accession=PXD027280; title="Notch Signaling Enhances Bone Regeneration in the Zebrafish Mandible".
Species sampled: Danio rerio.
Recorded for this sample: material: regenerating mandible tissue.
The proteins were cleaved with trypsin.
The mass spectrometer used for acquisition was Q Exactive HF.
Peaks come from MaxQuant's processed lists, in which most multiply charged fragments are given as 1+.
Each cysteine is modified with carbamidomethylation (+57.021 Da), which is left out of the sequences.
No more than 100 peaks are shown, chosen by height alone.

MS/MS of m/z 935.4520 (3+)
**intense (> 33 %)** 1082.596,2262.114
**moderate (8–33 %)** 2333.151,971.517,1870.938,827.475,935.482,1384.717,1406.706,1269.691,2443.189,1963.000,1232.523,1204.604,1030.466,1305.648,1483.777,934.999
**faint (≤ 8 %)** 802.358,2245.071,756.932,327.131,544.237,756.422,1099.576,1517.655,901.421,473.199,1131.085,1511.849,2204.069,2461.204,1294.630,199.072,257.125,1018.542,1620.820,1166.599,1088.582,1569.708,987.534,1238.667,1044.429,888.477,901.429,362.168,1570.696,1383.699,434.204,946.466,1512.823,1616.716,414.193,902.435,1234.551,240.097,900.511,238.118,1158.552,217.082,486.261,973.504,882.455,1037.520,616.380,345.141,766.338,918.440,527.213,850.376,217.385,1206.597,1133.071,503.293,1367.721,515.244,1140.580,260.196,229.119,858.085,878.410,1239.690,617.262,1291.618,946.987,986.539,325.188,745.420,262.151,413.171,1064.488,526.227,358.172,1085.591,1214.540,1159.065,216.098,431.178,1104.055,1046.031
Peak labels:
- y4+, 503.293
- y5+ +L, 616.380
- y6+ +E, 745.420
- y8+ +PE, 971.517
- y8++, 486.261
- y9+ +Q, 1099.576
- y11+ +GL, 1269.691
- y21++, 1131.085
- y22++ +A, 1166.599
- y24++ +QQ, 1294.630
- b2+ +DT, 217.082
- b3+ +Q, 345.141
- b4+ +Q, 473.199
- b5+ +A, 544.237
- b20++, 1030.466
- y23-NH3+, 2443.189
- b2-H2O+, 199.072
- b3-H2O+, 327.131
- b5-H2O+, 526.227
- b5-NH3+, 527.213
- b15-H2O+, 1517.655
- internal QAG, 257.125
- internal TQQ, 358.172
Candidates, best first:
1) DTQQAGNQAEAAHVNGLQPEELSQLR	highly likely
Precursor error: -5.1 ppm
Explained intensity: 22%
Bonds covered: 10 of 25
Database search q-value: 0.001
Species: Danio rerio
Neutral mass: 2803.334 Da
Stretches of unproven order: D1-T2, G6-N15, G16-L17, P19-E20, S23-R26